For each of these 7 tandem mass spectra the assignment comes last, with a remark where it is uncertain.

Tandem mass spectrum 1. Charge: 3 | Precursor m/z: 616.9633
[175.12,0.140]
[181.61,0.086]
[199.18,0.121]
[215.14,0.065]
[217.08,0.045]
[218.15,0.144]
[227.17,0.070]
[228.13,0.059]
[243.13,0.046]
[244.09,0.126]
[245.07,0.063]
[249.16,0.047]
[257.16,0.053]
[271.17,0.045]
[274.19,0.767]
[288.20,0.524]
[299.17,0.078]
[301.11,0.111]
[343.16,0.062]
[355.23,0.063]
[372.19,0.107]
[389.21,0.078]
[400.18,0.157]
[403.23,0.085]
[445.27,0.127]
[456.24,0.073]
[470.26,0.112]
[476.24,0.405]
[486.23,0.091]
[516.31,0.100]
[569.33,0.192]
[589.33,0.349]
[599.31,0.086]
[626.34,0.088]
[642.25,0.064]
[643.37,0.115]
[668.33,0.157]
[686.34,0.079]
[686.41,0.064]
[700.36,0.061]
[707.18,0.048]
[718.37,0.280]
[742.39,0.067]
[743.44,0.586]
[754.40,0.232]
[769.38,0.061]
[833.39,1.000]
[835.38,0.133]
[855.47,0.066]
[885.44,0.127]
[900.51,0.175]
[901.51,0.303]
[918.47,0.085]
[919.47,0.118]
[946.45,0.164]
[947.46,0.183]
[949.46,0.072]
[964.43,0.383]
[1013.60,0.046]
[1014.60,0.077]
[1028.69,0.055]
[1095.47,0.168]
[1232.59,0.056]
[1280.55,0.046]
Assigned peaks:
175.12 y1
274.19 y2
389.21 y3
476.24 y4
589.33 y5
718.37 y6
833.39 y7
964.43 y8
1095.47 y9
1280.55 y11
227.17 b2
355.23 b3
470.26 b4
569.33 b5
626.34 b6
754.40 b7
885.44 b8
257.16 y2-NH3
372.19 y3-NH3
700.36 y6-H2O
199.18 a2
215.14 internal EL-CO
217.08 internal DE-CO
243.13 internal EL
244.09 internal QD
245.07 internal DE
343.16 internal QDV
400.18 internal QDVG
456.24 internal LQDV
Best match: ILQDVGQMMDELSDVR (confidence 99%)
Modified residues: none | Precursor mass error: -4.1 ppm | Backbone bonds with an ion: 14 of 15

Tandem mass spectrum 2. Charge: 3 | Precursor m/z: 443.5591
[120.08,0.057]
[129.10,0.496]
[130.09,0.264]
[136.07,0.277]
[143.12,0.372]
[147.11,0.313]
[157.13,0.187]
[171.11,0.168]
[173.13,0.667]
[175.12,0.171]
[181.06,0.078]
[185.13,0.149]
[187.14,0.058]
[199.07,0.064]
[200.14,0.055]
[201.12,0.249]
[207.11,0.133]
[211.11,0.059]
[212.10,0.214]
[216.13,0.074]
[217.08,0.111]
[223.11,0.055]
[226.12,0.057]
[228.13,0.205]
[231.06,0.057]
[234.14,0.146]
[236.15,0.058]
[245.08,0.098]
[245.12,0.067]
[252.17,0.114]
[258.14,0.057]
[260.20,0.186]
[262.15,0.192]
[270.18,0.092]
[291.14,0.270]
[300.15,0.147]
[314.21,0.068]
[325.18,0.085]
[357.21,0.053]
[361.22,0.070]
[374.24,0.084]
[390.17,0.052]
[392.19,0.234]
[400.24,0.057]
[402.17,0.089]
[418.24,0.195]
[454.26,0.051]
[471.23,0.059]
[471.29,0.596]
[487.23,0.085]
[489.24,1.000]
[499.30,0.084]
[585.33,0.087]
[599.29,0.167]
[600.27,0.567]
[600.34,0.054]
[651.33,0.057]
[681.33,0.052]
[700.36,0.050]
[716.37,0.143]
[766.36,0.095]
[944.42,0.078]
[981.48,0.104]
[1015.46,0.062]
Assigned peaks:
147.11 y1
260.20 y2
374.24 y3
471.29 y4
236.15 y4²⁺
585.33 y5
700.36 y6
944.42 y8
1015.46 y9
201.12 b2
314.21 b3
129.10 y1-H2O
130.09 y1-NH3
357.21 y3-NH3
454.26 y4-NH3
173.13 a2
325.18 internal PNL
Best match: SLIADEDNPNLK (confidence 99%)
Modified residues: none | Precursor mass error: -4.9 ppm | Backbone bonds with an ion: 9 of 11

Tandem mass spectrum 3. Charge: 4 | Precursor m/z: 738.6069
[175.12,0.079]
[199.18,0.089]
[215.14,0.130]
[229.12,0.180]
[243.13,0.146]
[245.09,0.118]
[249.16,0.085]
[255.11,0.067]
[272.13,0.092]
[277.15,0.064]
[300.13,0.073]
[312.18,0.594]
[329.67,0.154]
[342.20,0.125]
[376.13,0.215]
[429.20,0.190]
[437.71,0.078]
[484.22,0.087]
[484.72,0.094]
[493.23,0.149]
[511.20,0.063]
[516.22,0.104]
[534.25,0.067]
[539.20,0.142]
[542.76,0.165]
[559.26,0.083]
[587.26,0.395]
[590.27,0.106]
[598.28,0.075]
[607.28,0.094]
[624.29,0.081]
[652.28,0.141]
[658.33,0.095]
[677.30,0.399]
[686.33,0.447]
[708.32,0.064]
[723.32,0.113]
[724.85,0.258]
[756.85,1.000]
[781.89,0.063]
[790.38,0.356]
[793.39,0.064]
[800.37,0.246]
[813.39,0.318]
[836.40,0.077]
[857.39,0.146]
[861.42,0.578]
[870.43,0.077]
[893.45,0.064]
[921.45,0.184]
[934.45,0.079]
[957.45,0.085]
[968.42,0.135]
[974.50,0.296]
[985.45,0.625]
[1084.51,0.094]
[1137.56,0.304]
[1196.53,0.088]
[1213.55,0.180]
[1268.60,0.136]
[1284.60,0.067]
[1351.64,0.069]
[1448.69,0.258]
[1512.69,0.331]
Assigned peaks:
175.12 y1
312.18 y2
590.27 y4
677.30 y5
790.38 y6
861.42 y7
974.50 y8
1137.56 y9
1284.60 y10
708.32 y11²⁺
1512.69 y12
756.85 y12²⁺
813.39 y13²⁺
934.45 y15²⁺
272.13 b2
516.22 b4
587.26 b5
686.33 b6
800.37 b7
857.39 b8
429.20 b8²⁺
985.45 b9
493.23 b9²⁺
1084.51 b10
542.76 b10²⁺
1213.55 b11
607.28 b11²⁺
1351.64 y11-CH4SO
1448.69 y12-CH4SO
724.85 y12-CH4SO²⁺
255.11 b2-NH3
793.39 b8-CH4SO
921.45 b9-CH4SO
968.42 b9-NH3
484.22 b9-H2O²⁺
484.72 b9-NH3²⁺
534.25 b10-NH3²⁺
1196.53 b11-NH3
598.28 b11-H2O²⁺
559.26 a5
658.33 a6
957.45 a9
215.14 internal EI-CO
229.12 internal VE
243.13 internal EI
245.09 internal PM[Oxidation]
249.16 internal YL-CO
277.15 internal YL
300.13 internal NGQ
342.20 internal VEI
376.13 internal PMM[Oxidation]
539.20 internal PMM[Oxidation]Y
652.28 internal PMM[Oxidation]YL
723.32 internal PMM[Oxidation]YLA
Best match: DRPM[Oxidation]AVNGQVEILPMM[Oxidation]YLALSYDHR (confidence 50%) or DRPM[Oxidation]AVNGQVEILPM[Oxidation]MYLALSYDHR (confidence 45%)
Too few site-determining ions to place the modification firmly.

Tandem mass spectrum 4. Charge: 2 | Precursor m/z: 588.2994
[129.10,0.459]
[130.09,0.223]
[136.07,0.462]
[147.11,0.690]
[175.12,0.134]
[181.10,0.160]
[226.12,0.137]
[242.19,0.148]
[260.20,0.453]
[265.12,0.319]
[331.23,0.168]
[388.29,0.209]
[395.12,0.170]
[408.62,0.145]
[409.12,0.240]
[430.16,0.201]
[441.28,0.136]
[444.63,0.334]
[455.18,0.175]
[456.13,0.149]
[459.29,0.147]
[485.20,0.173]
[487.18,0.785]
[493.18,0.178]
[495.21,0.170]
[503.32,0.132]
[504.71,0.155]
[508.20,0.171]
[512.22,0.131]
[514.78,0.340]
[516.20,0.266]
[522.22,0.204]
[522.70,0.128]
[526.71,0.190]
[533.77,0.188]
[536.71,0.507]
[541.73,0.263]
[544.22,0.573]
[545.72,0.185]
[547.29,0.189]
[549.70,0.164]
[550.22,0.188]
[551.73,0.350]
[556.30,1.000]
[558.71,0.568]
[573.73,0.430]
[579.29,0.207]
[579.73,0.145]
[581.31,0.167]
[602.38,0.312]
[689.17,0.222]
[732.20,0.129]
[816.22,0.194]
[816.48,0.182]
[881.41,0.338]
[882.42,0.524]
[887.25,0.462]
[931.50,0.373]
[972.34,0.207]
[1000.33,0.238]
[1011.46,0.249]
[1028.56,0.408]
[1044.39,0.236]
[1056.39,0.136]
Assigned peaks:
147.11 y1
260.20 y2
388.29 y3
503.32 y4
602.38 y5
816.48 y7
931.50 y8
1028.56 y9
514.78 y9²⁺
129.10 y1-H2O
130.09 y1-NH3
242.19 y2-H2O
181.10 b2-CH4SO
556.30 precursor-CH4SO²⁺
579.29 precursor-H2O²⁺
Best match: M[Oxidation]PDDVVDKLK (confidence 99%)
Modified residues: oxidation on M1 | Precursor mass error: -5.2 ppm | Backbone bonds with an ion: 8 of 9

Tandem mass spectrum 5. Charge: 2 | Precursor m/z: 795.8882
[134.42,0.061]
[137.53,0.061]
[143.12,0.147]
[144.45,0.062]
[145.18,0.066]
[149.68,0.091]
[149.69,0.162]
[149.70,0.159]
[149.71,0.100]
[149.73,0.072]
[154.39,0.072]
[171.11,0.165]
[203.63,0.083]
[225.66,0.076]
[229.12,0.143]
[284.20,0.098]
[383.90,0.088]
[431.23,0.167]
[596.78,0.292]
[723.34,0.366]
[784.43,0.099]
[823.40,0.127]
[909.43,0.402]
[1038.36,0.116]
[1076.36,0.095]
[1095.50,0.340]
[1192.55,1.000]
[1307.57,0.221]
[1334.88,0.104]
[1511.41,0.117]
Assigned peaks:
431.23 y4
723.34 y6
909.43 y8
1095.50 y10
1192.55 y11
596.78 y11²⁺
1307.57 y12
171.11 b2
284.20 b3
143.12 a2
229.12 internal ID
Best match: GLIDPGESVYEAANR (confidence 99%)
Modified residues: none | Precursor mass error: -4.2 ppm | Backbone bonds with an ion: 7 of 14

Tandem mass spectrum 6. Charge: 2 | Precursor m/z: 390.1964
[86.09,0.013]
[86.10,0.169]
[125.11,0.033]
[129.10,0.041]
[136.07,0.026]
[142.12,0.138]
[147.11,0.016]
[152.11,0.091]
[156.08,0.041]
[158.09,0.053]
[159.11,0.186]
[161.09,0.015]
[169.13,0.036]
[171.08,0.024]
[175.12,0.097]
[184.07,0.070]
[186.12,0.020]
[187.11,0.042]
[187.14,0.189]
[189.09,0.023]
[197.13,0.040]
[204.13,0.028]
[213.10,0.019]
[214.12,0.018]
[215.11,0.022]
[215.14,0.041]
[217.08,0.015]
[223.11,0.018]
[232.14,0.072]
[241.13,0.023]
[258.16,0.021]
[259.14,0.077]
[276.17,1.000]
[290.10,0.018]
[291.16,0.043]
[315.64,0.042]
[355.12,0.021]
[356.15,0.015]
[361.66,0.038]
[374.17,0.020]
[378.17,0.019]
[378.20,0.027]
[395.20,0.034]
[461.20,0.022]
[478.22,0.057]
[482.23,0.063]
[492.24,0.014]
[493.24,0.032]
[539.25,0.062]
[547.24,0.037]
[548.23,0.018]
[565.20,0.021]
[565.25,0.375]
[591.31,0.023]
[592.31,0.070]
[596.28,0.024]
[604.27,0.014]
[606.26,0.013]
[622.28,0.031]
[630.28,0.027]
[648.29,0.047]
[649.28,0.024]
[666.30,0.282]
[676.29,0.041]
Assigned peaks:
175.12 y1
276.17 y2
478.22 y4
565.25 y5
666.30 y6
215.14 b2
158.09 y1-NH3
258.16 y2-H2O
259.14 y2-NH3
374.17 y3-NH3
461.20 y4-NH3
547.24 y5-H2O
548.23 y5-NH3
648.29 y6-H2O
649.28 y6-NH3
197.13 b2-H2O
187.14 a2
161.09 internal TS-CO
171.08 internal TS-H2O
189.09 internal TS
217.08 internal DT
290.10 internal SSD
86.10 imm(L/I)
Best match: LTSSDTR (confidence 98%)
Modified residues: none | Precursor mass error: -4.9 ppm | Backbone bonds with an ion: 5 of 6

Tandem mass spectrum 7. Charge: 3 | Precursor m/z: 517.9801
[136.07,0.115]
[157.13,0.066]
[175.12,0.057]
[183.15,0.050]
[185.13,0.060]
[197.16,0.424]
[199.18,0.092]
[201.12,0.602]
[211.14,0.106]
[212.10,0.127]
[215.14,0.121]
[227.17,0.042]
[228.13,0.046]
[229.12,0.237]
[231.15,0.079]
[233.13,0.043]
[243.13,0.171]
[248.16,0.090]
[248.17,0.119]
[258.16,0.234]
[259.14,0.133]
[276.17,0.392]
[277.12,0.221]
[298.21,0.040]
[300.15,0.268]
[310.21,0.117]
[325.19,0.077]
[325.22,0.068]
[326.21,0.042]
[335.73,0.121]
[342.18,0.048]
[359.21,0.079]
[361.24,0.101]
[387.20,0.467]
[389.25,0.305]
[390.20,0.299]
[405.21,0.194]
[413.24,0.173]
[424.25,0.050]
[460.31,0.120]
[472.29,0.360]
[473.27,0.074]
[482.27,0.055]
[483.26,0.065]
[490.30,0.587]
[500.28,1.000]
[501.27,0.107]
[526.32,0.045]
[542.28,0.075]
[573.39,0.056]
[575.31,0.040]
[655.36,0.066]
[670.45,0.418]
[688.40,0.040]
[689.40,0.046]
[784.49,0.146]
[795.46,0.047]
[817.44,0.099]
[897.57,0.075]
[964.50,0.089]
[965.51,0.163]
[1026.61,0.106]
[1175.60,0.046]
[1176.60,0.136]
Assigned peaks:
248.16 y2
361.24 y3
460.31 y4
573.39 y5
670.45 y6
335.73 y6²⁺
784.49 y7
897.57 y8
1026.61 y9
229.12 b2
300.15 b3
413.24 b4
526.32 b5
655.36 b6
201.12 a2
298.21 internal LAL
310.21 internal PLV
325.19 internal INP
424.25 internal NPLV
Best match: DLALIEINPLVITK (confidence 99%)
Modified residues: none | Precursor mass error: -6.4 ppm | Backbone bonds with an ion: 11 of 13

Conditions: Peptides were produced with trypsin as the protease. The measurements used Orbitrap Fusion Lumos as the mass spectrometer and HCD for fragmentation.